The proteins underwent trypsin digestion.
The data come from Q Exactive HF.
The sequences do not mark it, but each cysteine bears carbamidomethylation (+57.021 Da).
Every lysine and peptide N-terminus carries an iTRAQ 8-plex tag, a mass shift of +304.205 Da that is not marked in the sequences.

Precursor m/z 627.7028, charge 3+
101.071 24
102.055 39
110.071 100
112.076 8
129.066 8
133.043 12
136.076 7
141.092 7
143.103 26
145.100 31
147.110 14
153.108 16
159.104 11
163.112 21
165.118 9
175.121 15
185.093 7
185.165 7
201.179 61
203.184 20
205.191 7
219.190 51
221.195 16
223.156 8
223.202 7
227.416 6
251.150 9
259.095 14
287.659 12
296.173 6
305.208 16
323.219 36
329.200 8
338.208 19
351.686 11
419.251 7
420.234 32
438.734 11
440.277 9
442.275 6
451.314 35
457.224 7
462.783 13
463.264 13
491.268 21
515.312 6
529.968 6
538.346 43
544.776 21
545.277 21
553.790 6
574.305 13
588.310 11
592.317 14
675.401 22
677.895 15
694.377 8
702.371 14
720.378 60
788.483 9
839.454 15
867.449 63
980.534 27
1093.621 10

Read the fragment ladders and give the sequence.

The precursor appears at m/z 627.7028 with charge 3+; its neutral mass is 1880.087 Da.

y series | from C-terminus | start H2O + H+ (19.018):
y1 451.314: +432.296 = K(+304.21)
y2 538.346: +87.032 = S
y3 675.401: +137.055 = H
y4 788.483: +113.082 = L/I
MH+ - last y ion: 1092.61 = unidentified residues

b ladder from the N-terminus, baseline proton = 1.007:
b1 420.234: +419.227 = D with the terminal +304.21
b2 491.268: +71.034 = A
b3 592.317: +101.049 = T
b4 720.378: +128.061 = Q
b5 867.449: +147.071 = F
b6 980.534: +113.085 = L/I
b7 1093.621: +113.087 = L/I

We match the spectrum to DATQFIILHSK, calculated mass 1880.098 Da. Note that the steps do not separate L from I.

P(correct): 99%
Peaks accounted for: 451.31: y1+ | 538.35: y2+ | 675.40: y3+ | 338.21: y3++ | 788.48: y4+ | 420.23: b1+ | 491.27: b2+ | 592.32: b3+ | 720.38: b4+ | 867.45: b5+ | 980.53: b6+ | 1093.62: b7+ | 329.20: y3-H2O++ | 442.28: y5-H2O++ | 574.31: b3-H2O+ | 702.37: b4-H2O+ | 839.45: a5+ | 251.15: internal LH | 101.07: Imm-Q | 110.07: Imm-H | 305.21: tag ion